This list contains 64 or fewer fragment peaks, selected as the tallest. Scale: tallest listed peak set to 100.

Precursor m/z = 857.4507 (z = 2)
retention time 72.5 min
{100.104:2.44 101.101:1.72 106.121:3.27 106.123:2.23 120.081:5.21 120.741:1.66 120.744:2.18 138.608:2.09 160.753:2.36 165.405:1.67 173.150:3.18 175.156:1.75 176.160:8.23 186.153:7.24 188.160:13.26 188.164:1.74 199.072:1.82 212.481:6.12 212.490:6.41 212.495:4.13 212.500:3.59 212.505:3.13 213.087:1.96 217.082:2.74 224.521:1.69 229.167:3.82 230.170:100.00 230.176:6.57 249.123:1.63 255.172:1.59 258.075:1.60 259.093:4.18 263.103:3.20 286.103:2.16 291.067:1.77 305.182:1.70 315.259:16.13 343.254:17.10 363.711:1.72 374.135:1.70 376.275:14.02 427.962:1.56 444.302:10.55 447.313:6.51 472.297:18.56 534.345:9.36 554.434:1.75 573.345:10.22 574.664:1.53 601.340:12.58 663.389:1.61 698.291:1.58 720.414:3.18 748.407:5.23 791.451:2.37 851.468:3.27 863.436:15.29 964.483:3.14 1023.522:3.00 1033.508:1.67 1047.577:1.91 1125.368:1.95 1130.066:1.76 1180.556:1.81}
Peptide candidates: {"(tmt)-LEEFDTSESAK(tmt)": "99%"}
Molecular formula: C69[13C]8H122N14[15N]2O27; Calculated monoisotopic mass: 1712.8874 Da; Error: -0.3 ppm; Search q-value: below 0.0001; Neutral mass: 1712.887 Da; Stretches of unproven order: none
Interpreted peaks:
- imm F, 120.081
- tag ion, 230.170
- a1, 315.259
- b1, 343.254
- y1, 376.275
- a2, 444.302
- y2, 447.313
- b2, 472.297
- y3, 534.345
- a3, 573.345
- b3, 601.340
- y4, 663.389
- a4, 720.414
- b4, 748.407
- y6, 851.468
- b5, 863.436
- b6, 964.483
- b7-H2O, 1033.508
- b8, 1180.556

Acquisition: Derived from Drosophila melanogaster. Cleavage enzyme: trypsin. MS/MS fragmentation: HCD.